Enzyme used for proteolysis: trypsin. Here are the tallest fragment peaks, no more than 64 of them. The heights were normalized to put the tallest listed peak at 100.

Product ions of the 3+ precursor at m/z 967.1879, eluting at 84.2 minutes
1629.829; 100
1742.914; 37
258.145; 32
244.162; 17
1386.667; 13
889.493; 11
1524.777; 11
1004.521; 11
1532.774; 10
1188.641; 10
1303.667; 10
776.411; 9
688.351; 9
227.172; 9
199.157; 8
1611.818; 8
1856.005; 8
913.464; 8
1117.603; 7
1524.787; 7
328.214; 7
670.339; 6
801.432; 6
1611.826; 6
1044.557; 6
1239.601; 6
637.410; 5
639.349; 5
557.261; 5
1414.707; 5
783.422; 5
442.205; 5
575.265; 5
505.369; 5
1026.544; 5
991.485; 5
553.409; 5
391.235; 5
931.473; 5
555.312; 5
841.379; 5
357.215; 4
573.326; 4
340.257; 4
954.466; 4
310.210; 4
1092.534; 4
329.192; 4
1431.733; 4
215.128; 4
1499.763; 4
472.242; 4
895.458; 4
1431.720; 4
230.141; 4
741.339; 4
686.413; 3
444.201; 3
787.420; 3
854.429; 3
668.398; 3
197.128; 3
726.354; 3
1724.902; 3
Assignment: SGIVDSGTTLLILPTQDALDLHTFFPK
How sure: 99%
Also possible: none close
Elemental formula: C133H211N31O41
Calculated monoisotopic mass: 2898.5379 Da
Error: +1.4 ppm
Share of listed intensity explained: 58%
Bonds covered: 17 of 26
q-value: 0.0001
Observed mass: 2898.542 Da
Fragment assignments:
258.145 b3
340.257 internal LLI
357.215 b4
391.235 y3
472.242 b5
639.349 y5
776.411 y6
889.493 y7
913.464 b10-H2O
931.473 b10
1004.521 y8
1026.544 b11-H2O
1044.557 b11
1117.603 y9
1188.641 y10
1303.667 y11
1414.707 y12-NH3
1431.733 y12
1532.774 y13
1611.818 y14-H2O
1629.829 y14
1724.902 y15-H2O
1742.914 y15
1856.005 y16